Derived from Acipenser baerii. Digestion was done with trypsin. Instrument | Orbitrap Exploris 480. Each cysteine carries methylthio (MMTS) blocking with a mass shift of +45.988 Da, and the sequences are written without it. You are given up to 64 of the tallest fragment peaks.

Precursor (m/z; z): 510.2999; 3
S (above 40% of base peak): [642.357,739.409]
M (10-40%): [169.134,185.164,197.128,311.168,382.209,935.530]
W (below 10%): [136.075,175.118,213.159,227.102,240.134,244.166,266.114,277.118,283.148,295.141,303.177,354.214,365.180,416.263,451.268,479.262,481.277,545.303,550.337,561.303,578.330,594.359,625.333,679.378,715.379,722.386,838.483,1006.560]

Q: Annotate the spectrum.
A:
y(1) +R	175.12
y(2) +Q	303.18
y(3) +L	416.26
y(4) +E	545.30
y(5) +P	642.36
y(6) +P	739.41
y(7) +V	838.48
y(8) +P	935.53
y(9) +A	1006.56
b(2) +VI	213.16
b(6)	594.36
y(5)-NH3	625.33
y(6)-NH3	722.39
a(2)	185.16
internal PV-CO	169.13
internal PV	197.13
internal PE	227.10
internal PVN	311.17
internal PVNA	382.21
internal PVNAP	479.26
internal PVNAPV	578.33

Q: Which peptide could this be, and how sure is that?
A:
1. VIPVNAPVPPELQR (99%)